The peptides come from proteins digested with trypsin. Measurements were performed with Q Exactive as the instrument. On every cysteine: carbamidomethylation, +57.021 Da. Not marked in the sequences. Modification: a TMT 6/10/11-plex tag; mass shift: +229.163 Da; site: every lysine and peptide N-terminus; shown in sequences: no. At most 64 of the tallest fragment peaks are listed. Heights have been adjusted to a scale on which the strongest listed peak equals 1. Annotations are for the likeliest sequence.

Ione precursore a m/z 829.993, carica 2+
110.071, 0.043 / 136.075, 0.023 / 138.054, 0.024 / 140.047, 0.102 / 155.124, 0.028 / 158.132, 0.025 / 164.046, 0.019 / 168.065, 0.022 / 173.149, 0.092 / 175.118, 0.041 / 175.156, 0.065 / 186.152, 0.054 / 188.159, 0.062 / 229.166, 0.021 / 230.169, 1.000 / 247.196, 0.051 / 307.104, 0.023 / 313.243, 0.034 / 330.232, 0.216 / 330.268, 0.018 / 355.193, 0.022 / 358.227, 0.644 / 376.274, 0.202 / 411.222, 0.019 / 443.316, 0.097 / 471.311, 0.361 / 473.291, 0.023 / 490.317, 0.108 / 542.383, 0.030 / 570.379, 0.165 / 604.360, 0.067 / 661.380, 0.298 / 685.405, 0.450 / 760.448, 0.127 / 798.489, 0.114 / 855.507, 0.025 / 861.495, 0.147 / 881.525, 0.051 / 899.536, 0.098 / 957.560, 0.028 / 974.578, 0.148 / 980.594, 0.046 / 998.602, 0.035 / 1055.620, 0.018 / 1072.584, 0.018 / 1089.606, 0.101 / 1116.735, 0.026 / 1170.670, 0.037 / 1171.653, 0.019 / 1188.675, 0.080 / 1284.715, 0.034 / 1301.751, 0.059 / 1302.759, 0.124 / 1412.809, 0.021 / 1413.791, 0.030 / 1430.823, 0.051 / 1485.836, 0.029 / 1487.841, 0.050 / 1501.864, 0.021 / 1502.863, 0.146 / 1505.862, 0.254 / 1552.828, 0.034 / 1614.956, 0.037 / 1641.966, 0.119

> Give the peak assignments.
376.274 is y1+, 490.317 is y2+, 604.360 is y3+, 661.380 is y4+, 760.448 is y5+, 861.495 is y6+, 974.578 is y7+, 1089.606 is y8+, 1188.675 is y9+, 1301.751 is y10+, 358.227 is b1+, 471.311 is b2+, 570.379 is b3+, 685.405 is b4+, 798.489 is b5+, 899.536 is b6+, 998.602 is b7+, 1055.620 is b8+, 473.291 is y2-NH3+, 957.560 is y7-NH3+, 1072.584 is y8-NH3+, 1170.670 is y9-H2O+, 1171.653 is y9-NH3+, 881.525 is b6-H2O+, 980.594 is b7-H2O+, 330.232 is a1+, 443.316 is a2+, 542.383 is a3+, 230.169 is whole tag

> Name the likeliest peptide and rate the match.
QIVDLTVGNNK
Posterior probability: 99%

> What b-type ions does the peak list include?
b1, b2, b3, b4, b5, b6, b7 and b8.

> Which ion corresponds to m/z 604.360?
The peak at m/z 604.360 comes from y3+, that is, the last 3 residues (NNK), charge 1+.